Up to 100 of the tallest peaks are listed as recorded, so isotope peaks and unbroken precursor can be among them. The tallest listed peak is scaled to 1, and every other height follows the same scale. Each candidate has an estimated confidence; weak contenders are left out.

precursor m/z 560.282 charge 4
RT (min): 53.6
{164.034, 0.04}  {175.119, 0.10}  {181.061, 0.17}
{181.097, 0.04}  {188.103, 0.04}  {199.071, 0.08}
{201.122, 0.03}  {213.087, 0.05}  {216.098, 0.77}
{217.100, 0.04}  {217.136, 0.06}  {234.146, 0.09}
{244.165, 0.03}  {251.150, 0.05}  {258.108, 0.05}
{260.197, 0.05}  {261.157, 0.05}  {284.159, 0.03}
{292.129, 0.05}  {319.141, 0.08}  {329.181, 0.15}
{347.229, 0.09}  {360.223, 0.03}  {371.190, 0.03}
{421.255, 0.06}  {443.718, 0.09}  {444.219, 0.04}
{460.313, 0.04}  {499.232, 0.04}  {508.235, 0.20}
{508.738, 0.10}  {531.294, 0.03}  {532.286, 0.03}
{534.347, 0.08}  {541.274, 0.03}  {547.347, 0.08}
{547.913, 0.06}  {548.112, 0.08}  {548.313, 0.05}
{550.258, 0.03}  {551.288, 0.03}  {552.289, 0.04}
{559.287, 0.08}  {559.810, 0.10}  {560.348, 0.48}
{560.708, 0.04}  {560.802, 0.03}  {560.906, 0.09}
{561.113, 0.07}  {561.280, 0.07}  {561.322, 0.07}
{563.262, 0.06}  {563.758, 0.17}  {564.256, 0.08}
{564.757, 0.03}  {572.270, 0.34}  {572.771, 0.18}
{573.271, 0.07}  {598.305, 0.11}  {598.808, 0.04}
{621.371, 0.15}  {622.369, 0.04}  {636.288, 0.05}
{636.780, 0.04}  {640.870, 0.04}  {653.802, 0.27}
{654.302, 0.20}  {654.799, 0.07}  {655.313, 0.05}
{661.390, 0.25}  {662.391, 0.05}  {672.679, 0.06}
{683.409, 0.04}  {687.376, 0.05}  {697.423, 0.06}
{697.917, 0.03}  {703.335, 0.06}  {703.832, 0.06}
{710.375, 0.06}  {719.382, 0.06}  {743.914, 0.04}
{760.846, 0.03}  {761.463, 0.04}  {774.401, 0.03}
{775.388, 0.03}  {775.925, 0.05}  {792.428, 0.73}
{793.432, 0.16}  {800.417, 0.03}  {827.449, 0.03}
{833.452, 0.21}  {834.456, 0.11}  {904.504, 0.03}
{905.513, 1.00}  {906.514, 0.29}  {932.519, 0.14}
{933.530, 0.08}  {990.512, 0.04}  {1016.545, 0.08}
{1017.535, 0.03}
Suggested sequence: GILHLSPDVYQEMEASRHR
Posterior probability: 0.99
Other candidates: -
Mods: none
Chemical formula: C96H152N30O30S
Monoisotopic mass: 2237.1011 Da
Backbone bonds with an ion: 9 of 18
Source protein: Double-stranded RNA-binding protein Staufen homolog 2 (Stau2, Q8CJ67)
Organism: Mus musculus
Observed mass: 2237.099 Da
Order taken from the database: G1-H4, L5-S6, M13-H18
Peak assignments:
  175.119 y1
  421.255 b4
  443.718 y7 2+
  444.219 int(EASR)
  499.232 y8-H2O 2+
  508.235 y8 2+
  508.738 y8 2+ isotope
  563.262 y9-H2O 2+
  563.758 y9-NH3 2+
  564.256 y9-NH3 2+ isotope
  564.757 y9-NH3 2+ 2nd isotope
  572.270 y9 2+
  572.771 y9 2+ isotope
  573.271 y9 2+ 2nd isotope
  621.371 b6
  622.369 b6 isotope
  653.802 y10 2+
  654.302 y10 2+ isotope
  654.799 y10 2+ 2nd isotope
  703.335 y11 2+
  703.832 y11 2+ isotope
  760.846 y12 2+
  833.452 b8
  834.456 b8 isotope
  932.519 b9
  933.530 b9 isotope
Likely also present: SQIMNSLLSK/2 at m/z 560.81, with b2 216.098, y2 234.146, b3 329.181, y3 347.229, y4 460.313, y5 547.347, y6 661.390, y7 792.428, y8 905.513

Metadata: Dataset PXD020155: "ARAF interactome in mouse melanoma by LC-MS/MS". The sample material stems from Mus musculus. Experimental condition: strain: NRAS-mutated mouse melanoma cells; material: cultured melanoma cells; medium: HAM F-12 with 10% fetal bovine serum; extract: anti-ARAF immunoprecipitation, on-bead tryptic digest. Digested with trypsin. Instrument: Q Exactive HF-X, HCD.